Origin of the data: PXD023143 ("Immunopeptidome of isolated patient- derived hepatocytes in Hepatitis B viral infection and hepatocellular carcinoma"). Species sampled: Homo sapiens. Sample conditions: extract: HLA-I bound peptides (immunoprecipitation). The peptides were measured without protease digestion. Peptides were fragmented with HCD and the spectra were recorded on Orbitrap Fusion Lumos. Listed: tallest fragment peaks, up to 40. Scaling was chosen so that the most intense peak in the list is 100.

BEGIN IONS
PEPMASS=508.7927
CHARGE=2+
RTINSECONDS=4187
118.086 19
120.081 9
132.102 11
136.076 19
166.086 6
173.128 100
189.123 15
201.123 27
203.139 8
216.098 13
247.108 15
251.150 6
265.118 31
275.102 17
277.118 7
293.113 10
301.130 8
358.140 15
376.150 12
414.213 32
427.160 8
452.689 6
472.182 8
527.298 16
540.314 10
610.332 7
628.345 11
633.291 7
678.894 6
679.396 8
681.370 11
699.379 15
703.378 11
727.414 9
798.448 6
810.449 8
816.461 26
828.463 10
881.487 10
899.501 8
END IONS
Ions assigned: a2 173.128, internal-LYH 414.213, b2 201.123, y7 816.461, y1 118.086, immonium Y 136.076, internal-LLYH 527.298, y2 189.123, y6 703.378, y5 540.314, b8-H2O 881.487, b7 828.463, b6 727.414, b7-H2O 810.449, internal-YH 301.130, b8 899.501, internal-HL 251.150, y7-H2O 798.448
Peptide matches:
#1 SLLYHLTAV | 99%
Modifications: none; Formula: C48H77N11O13; Theoretical neutral mass: 1015.5702 Da; Error: +0.6 ppm; Matched intensity: 59%; Cleavages seen: 6 of 8; Precursor neutral mass: 1015.571 Da